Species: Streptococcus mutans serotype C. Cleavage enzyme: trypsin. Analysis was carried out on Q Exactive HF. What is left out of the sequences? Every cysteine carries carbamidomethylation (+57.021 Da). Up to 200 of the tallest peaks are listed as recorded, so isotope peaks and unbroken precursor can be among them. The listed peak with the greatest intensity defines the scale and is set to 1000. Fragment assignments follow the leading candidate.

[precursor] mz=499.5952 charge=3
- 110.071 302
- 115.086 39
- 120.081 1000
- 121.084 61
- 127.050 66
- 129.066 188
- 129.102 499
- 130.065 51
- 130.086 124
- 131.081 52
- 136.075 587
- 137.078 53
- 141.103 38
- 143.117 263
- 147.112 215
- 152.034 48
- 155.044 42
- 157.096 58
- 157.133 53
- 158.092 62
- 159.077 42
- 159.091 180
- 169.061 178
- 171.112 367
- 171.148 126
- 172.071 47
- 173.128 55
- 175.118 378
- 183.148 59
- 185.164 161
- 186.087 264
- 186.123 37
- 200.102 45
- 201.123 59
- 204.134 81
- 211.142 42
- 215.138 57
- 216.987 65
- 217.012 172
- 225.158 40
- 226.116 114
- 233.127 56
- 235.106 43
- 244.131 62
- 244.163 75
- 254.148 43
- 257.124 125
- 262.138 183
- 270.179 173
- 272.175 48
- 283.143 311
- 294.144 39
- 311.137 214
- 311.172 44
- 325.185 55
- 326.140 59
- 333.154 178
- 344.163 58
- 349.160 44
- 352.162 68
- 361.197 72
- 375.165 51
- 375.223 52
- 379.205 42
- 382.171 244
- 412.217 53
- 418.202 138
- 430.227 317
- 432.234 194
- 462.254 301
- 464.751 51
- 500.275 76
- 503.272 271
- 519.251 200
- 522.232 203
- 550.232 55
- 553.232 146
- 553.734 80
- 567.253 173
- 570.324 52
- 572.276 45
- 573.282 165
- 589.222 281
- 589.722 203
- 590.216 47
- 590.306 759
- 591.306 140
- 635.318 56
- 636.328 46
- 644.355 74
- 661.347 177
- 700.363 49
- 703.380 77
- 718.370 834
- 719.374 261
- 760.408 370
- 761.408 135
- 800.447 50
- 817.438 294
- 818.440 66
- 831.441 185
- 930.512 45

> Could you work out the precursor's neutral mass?
Computed: 1495.764 Da. Method: (m/z − 1.00728) × 3.

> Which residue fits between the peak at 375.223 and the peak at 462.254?
The two peaks differ by 87.031; this matches serine (S), residue mass 87.032.

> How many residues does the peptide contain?
14 residues in total.

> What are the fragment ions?
120.081 is Imm-F, 121.084 is Imm-F iso1, 129.066 is internal-GA, 129.102 is y1-18, 130.086 is y1-17, 136.075 is Imm-Y, 137.078 is Imm-Y iso1, 147.112 is y1, 157.096 is internal-VG, 158.092 is a2, 169.061 is b2-17, 173.128 is internal-SL-28, 186.087 is b2, 200.102 is internal-AQ, 201.123 is internal-SL, 235.106 is internal-YA, 244.131 is y2-18, 257.124 is internal-GAQ, 262.138 is y2, 283.143 is internal-FY-28, 311.137 is internal-FY, 333.154 is b3, 375.223 is y3, 382.171 is internal-FYA, 462.254 is y4, 550.232 is b5-17, 567.253 is b5, 573.282 is y5-17, 661.347 is y6, 700.363 is y7-18, 718.370 is y7, 719.374 is y7 iso1, 817.438 is y8, 818.440 is y8 iso1

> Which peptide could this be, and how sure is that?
{"GQFYAIVGAQSLDK": "99%"}
Probable co-eluting peptide: VAVVGSGPAGLSAAWR [z=3] - 171.112 is b2, 175.118 is y1, 270.179 is b3, 361.197 is y2, 432.234 is y3, 503.272 is y4, 570.324 is b7, 590.306 is y5, 703.380 is y6, 760.408 is y7, 831.441 is y8